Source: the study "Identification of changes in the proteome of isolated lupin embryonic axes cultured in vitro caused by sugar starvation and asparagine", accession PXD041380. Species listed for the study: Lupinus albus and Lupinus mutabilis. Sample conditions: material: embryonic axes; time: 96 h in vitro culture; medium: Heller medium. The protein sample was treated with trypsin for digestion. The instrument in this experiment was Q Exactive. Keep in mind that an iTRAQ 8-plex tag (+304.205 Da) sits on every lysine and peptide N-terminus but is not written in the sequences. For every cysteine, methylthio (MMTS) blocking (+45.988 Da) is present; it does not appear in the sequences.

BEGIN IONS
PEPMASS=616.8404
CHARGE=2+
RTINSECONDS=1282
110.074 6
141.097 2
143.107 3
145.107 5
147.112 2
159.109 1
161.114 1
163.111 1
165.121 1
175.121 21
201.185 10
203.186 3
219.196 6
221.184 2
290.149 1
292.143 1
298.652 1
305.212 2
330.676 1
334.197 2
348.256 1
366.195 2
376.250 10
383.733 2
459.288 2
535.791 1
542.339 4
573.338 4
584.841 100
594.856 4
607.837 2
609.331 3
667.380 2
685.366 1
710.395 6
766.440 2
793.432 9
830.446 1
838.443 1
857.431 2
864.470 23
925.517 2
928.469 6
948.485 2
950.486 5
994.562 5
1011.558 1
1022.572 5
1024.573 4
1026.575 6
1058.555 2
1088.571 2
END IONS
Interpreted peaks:
175.121  y1
290.149  y2
573.338  y5
710.395  y6
857.431  y7
376.250  b1
366.195  b4²⁺
830.446  b5
1058.555  b7
793.432  y7-CH4SO
459.288  b2-CH4SO
667.380  b4-CH4SO
925.517  b6-H2O
994.562  b7-CH4SO
348.256  a1
584.841  precursor-CH4SO²⁺
607.837  precursor-H2O²⁺
110.074  Imm-H
305.212  tag ion
ID: AM(+15.99)HAVIDR
Probability: 0.99
Mods: oxidation on M2
Elemental formula: C45[13C]7H89N16[15N]O15S
Theoretical neutral mass: 1231.6650 Da
Observed mass: 1231.666 Da
Residues whose order the peaks leave open: none